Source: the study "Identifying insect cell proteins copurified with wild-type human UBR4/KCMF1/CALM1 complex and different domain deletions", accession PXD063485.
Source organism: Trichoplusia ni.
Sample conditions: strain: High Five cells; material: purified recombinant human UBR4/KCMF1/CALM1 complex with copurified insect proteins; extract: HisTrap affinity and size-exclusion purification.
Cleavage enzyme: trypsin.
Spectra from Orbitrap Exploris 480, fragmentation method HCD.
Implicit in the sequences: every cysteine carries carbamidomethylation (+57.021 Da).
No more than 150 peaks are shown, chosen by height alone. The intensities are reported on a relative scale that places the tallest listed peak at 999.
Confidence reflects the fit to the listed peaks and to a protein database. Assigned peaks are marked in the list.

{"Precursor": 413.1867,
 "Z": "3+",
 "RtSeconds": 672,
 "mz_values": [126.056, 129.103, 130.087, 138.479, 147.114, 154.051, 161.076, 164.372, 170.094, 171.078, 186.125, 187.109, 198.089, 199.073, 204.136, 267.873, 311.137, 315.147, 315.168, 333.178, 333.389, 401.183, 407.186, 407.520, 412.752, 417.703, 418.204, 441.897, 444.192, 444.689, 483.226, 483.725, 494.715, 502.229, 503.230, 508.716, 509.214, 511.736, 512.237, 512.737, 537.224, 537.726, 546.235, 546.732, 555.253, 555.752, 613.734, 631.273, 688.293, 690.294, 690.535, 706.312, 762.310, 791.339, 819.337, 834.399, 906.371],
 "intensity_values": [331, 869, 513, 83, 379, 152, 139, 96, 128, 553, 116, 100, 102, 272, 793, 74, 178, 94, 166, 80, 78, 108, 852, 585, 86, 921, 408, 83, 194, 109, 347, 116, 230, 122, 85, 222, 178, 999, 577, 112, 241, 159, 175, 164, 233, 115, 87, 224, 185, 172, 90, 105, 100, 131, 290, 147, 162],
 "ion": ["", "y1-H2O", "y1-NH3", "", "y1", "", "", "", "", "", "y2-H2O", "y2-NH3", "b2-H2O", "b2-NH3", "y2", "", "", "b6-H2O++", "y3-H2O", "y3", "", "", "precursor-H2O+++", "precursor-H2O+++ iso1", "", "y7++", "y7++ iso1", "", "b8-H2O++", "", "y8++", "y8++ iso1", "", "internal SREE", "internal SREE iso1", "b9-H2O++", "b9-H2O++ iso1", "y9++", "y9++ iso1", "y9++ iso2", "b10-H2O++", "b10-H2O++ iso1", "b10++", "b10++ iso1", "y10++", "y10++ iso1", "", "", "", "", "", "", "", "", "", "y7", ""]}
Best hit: QSGMSREEEGK [0.99]
Explained intensity: 72% | Neutral mass: 1236.538 Da